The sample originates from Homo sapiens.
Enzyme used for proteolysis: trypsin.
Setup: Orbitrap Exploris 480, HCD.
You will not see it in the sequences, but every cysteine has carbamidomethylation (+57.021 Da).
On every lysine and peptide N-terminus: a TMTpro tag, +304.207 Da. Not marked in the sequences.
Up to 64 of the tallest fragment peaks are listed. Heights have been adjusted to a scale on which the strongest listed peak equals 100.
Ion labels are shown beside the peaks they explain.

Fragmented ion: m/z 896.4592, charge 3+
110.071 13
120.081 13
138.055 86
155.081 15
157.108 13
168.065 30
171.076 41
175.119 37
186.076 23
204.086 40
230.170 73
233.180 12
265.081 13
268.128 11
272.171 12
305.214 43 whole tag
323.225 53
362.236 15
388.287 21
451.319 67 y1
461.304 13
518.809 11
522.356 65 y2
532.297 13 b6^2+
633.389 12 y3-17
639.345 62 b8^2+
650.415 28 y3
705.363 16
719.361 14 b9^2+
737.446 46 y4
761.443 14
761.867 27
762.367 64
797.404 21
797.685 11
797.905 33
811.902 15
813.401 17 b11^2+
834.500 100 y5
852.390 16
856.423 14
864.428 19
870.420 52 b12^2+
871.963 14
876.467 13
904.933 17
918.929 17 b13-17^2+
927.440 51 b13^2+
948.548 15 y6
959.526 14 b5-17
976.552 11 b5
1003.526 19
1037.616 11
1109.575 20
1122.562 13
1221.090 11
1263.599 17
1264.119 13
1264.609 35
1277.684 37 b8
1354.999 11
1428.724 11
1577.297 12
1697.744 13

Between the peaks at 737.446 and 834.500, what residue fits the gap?
Gap of 97.054 observed, consistent with residue mass 97.053 for proline (P).

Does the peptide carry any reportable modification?
No, none.

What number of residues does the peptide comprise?
It has 18 residues.

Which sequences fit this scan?
CREILSVDCSTNNPSQAK (confident)

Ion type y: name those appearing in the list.
y1, y2, y3, y4, y5 and y6.

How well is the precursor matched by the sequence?
Compared with the calculated m/z (896.4627), the error amounts to -3.9 ppm.

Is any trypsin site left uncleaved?
Missed cleavage count: 1; located after R2.

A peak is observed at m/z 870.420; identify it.
The annotation at m/z 870.420 is b12^2+, which stands for the first 12 residues (CREILSVDCSTN), charge 2+.